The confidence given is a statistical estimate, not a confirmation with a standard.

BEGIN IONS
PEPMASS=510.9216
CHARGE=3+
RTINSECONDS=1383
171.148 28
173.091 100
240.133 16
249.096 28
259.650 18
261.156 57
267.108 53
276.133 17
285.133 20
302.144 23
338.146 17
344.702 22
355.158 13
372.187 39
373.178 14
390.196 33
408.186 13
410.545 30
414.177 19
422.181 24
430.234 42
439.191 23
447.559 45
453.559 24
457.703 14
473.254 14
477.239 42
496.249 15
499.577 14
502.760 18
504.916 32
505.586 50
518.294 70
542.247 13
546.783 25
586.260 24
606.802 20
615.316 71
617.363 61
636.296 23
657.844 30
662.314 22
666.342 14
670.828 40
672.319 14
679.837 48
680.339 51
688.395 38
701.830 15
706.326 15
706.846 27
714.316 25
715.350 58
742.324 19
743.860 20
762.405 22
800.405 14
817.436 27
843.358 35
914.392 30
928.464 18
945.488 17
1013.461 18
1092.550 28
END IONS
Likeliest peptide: TAEHFQEAVKENK, confident, 99%
PTMs: none
Molecular formula: C66H103N19O23
Calculated monoisotopic mass: 1529.7474 Da
Matched intensity: 74%
Bond coverage: 11 of 12
Order taken from the database: N12-K13
Interpreted peaks: 173.091 b2, 249.096 internal EH-H2O, 259.650 y4^2, 261.156 y2, 267.108 internal EH, 276.133 internal FQ, 285.133 internal HF, 338.146 internal AEH, 344.702 y6^2, 372.187 y3-H2O, 373.178 y3-NH3, 390.196 y3, 410.545 y10^3, 414.177 internal EHF, 422.181 b7^2, 439.191 b4, 453.559 y11^3, 457.703 b8^2, 473.254 y8^2, 477.239 y12^3, 504.916 prec-H2O^3, 518.294 y4, 546.783 y9^2, 586.260 b5, 606.802 y10-NH3^2, 615.316 y10^2, 617.363 y5, 670.828 y11-H2O^2, 679.837 y11^2, 680.339 y11^2 M+1, 688.395 y6, 706.846 y12-NH3^2, 714.316 b6, 715.350 y12^2, 800.405 y7-NH3, 817.436 y7, 843.358 b7, 914.392 b8, 928.464 y8-NH3, 945.488 y8, 1013.461 b9, 1092.550 y9

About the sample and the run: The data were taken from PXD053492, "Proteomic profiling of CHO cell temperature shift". The sample was sourced from Cricetulus griseus. Sample conditions: strain: CHO-K1 (monoclonal antibody producing); material: cells; medium: SFM-II; treatment: 37 °C (no shift). Digestion protease: trypsin. Fragmentation by HCD; spectra measured on Orbitrap Eclipse.